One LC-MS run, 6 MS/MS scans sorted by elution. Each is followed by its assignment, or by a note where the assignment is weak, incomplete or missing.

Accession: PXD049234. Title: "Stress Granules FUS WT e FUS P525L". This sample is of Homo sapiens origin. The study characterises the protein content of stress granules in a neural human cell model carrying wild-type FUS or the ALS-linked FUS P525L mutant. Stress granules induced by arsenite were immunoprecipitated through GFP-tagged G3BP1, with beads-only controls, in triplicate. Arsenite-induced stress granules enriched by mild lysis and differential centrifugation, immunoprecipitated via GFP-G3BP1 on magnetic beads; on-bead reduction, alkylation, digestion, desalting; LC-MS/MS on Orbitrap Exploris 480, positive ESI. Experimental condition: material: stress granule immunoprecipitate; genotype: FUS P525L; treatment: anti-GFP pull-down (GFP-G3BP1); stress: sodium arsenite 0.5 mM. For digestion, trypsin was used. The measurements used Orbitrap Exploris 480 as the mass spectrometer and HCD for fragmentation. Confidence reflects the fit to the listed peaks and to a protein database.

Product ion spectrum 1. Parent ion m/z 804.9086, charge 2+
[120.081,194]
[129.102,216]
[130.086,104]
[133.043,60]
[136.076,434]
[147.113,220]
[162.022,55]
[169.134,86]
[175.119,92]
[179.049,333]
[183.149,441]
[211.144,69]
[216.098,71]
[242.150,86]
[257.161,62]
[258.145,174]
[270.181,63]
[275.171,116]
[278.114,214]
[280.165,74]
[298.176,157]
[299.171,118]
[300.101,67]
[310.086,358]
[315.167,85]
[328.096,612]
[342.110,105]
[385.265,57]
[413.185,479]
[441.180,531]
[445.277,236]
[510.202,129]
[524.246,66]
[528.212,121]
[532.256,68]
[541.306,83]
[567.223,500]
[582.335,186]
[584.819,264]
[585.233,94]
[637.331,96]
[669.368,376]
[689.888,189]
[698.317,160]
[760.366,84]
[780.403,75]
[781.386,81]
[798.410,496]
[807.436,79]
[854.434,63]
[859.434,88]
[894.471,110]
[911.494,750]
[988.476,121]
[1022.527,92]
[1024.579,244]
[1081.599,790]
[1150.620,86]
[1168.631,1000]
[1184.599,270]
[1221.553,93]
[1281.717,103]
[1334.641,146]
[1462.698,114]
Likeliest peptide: C[Pyro-carbamidomethyl]SPISGLLESHGIQK, probability 75%
Peak annotations:
- y1-H2O+, 129.10
- y1-NH3+, 130.09
- y1+, 147.11
- internal PI-CO, 183.15
- internal PI, 211.14
- internal IQ, 242.15
- y2-H2O+, 257.16
- y2-NH3+, 258.15
- y2+, 275.17
- internal SPI-H2O, 280.17
- internal SPI, 298.18
- internal GIQ, 299.17
- a3+, 300.10
- b3-H2O+, 310.09
- b3+, 328.10
- a4+, 413.19
- b4+, 441.18
- y4+, 445.28
- b5-H2O+, 510.20
- b5+, 528.21
- y10++, 541.31
- b6-H2O+, 567.22
- y5+, 582.34
- y11++, 584.82
- b6+, 585.23
- y6+, 669.37
- y13++, 689.89
- b7+, 698.32
- y7-H2O+, 780.40
- y7-NH3+, 781.39
- y7+, 798.41
- y8-NH3+, 894.47
- y8+, 911.49
- y9+, 1024.58
- y10+, 1081.60
- y11-H2O+, 1150.62
- y11+, 1168.63
- b12+, 1221.55
- y12+, 1281.72
- b13+, 1334.64
- b14+, 1462.70

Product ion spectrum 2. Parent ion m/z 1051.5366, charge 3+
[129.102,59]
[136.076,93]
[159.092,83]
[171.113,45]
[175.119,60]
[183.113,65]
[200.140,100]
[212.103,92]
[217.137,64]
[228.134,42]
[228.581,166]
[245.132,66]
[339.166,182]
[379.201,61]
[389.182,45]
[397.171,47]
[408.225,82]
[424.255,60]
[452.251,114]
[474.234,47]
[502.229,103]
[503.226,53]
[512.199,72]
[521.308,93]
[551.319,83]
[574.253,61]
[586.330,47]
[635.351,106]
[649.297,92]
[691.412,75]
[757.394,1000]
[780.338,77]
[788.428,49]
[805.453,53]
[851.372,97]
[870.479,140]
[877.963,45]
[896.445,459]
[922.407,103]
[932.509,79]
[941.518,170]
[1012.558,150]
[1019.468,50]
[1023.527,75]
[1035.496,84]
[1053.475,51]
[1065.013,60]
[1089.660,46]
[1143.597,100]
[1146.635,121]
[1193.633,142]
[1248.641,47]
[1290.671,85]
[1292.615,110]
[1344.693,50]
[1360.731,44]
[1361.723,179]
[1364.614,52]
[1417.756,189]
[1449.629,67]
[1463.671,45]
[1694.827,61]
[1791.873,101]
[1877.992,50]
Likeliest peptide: unidentified

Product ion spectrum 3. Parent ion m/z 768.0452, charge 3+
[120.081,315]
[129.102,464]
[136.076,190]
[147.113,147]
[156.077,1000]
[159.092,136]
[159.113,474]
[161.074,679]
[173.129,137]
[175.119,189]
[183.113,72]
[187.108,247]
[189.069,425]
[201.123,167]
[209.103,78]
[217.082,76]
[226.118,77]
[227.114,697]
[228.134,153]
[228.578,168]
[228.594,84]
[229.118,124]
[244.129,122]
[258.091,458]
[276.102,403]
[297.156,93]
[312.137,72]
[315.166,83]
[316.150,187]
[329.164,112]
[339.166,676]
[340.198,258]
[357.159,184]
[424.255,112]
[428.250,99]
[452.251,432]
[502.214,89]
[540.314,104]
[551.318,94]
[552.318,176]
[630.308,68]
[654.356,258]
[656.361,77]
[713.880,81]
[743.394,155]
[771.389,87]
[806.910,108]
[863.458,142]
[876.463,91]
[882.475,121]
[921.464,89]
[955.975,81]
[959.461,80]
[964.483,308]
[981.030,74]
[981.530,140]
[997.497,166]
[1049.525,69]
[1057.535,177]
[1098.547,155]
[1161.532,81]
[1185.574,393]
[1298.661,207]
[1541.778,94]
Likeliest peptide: GMSVSDLADKLSTDDLNSLIAH, probability 99%
Peak annotations:
- y1+, 156.08
- internal SV-CO, 159.11
- a2+, 161.07
- internal LS-CO, 173.13
- internal LS-H2O, 183.11
- internal SV, 187.11
- b2+, 189.07
- internal LS, 201.12
- y2-H2O+, 209.10
- internal TD, 217.08
- y2+, 227.11
- internal LN, 228.13
- internal DL, 229.12
- internal DK, 244.13
- b3-H2O+, 258.09
- b3+, 276.10
- internal ADK, 315.17
- internal SDL, 316.15
- y3+, 340.20
- b4-H2O+, 357.16
- internal LADK, 428.25
- y5+, 540.31
- y6+, 654.36
- y13++, 713.88
- y14++, 771.39
- y15++, 806.91
- y16++, 863.46
- y8+, 882.48
- y18-NH3++, 955.98
- y18++, 964.48
- y9+, 997.50
- y20++, 1057.54
- y10+, 1098.55
- y11+, 1185.57
- y12+, 1298.66
- y14+, 1541.78

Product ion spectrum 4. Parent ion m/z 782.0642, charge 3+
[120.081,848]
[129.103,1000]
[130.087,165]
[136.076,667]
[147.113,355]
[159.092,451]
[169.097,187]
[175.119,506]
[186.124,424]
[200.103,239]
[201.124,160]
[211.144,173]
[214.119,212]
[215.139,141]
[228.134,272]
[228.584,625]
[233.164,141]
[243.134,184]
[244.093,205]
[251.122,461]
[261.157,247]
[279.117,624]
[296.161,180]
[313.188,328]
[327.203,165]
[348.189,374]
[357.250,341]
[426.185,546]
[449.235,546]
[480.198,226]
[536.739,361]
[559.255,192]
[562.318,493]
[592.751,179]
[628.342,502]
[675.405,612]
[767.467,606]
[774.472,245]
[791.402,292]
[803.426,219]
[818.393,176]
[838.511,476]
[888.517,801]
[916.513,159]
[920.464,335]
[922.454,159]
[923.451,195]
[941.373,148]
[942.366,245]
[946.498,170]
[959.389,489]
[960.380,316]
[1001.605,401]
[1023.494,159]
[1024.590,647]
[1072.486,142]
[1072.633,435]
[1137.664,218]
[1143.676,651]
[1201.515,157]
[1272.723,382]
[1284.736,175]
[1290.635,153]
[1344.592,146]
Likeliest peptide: QALMDN[Deamidated]GNNLEAALNVLLTSNK, probability 75%; QALMDNGNN[Deamidated]LEAALNVLLTSNK, probability 15%; QALMDNGN[Deamidated]NLEAALNVLLTSNK, probability 10%
Peak annotations for the first candidate:
- y1-H2O+, 129.10
- y1-NH3+, 130.09
- y1+, 147.11
- b2+, 200.10
- y2+, 261.16
- b3-NH3+, 296.16
- b3+, 313.19
- internal LNV, 327.20
- y3+, 348.19
- y4+, 449.24
- b5+, 559.26
- y5+, 562.32
- y6+, 675.41
- y7+, 774.47
- y8+, 888.52
- b9-H2O+, 941.37
- b9-NH3+, 942.37
- b9+, 959.39
- y9+, 1001.61
- y10+, 1072.63
- y11+, 1143.68
- b11+, 1201.52
- y12+, 1272.72

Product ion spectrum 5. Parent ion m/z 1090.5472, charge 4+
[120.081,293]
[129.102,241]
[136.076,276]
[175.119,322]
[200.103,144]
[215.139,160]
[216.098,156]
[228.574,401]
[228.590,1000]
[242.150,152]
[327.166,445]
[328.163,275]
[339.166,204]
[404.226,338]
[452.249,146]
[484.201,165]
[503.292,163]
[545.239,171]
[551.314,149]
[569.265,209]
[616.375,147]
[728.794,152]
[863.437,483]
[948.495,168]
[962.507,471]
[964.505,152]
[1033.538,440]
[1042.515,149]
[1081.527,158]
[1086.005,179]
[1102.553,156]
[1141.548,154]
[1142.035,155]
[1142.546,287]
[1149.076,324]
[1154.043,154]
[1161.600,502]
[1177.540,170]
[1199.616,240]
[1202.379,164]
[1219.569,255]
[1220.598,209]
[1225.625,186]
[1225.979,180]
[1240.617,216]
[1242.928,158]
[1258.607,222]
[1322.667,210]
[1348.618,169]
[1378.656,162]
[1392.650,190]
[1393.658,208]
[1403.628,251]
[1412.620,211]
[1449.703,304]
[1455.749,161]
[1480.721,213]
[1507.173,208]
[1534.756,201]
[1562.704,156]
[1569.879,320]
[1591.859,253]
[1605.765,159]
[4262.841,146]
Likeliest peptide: QAQPGSPPSPDTAQLALELHQELASC[Carbamidomethyl]LQDLQAVC[Carbamidomethyl]SIVTQR at M+2, probability 90%
Peak annotations:
- y1+, 175.12
- b2+, 200.10
- b3+, 328.16
- internal PGSP, 339.17
- y3+, 404.23
- y4+, 503.29
- b6+, 569.27
- y5+, 616.38
- y7+, 863.44
- y8+, 962.51
- y9+, 1033.54
- y10+, 1161.60
- b24++, 1240.62

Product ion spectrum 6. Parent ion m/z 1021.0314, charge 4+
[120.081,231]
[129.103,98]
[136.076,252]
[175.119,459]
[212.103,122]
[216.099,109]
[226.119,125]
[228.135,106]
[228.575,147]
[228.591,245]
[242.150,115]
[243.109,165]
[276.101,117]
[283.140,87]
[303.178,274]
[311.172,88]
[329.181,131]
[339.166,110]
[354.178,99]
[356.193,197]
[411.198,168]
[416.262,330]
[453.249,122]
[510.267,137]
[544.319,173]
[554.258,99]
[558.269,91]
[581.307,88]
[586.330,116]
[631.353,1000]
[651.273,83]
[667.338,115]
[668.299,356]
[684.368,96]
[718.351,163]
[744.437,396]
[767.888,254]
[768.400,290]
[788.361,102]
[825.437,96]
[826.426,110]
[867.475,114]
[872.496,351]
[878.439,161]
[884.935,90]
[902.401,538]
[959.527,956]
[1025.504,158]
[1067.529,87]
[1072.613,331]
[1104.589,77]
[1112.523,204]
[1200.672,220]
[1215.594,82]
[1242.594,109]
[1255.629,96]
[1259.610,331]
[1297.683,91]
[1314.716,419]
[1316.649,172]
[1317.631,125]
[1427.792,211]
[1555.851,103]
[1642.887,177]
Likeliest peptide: YAPNN[Deamidated]GGLNPLFGPQQVAMLNQLSQLNQLSQISQLQR, probability 80%; YAPN[Deamidated]NGGLNPLFGPQQVAMLNQLSQLNQLSQISQLQR, probability 15%
Peak annotations for the first candidate:
- immonium F, 120.08
- immonium Y, 136.08
- y1+, 175.12
- internal PN, 212.10
- internal SQ, 216.10
- internal PQ, 226.12
- internal LN, 228.14
- internal QL, 242.15
- internal NQ, 243.11
- internal APN, 283.14
- y2+, 303.18
- internal QLS-H2O, 311.17
- internal QLS, 329.18
- internal PQQ, 354.18
- internal QQV, 356.19
- internal GPQQ, 411.20
- y3+, 416.26
- internal PQQV, 453.25
- y4+, 544.32
- internal PNN[Deamidated]GGL, 554.26
- y5+, 631.35
- y6+, 744.44
- b8+, 788.36
- y7+, 872.50
- b9+, 902.40
- y8+, 959.53
- y9+, 1072.61
- y10+, 1200.67
- b12+, 1259.61
- y11-NH3+, 1297.68
- y11+, 1314.72
- y12+, 1427.79
- y13+, 1555.85
- y14+, 1642.89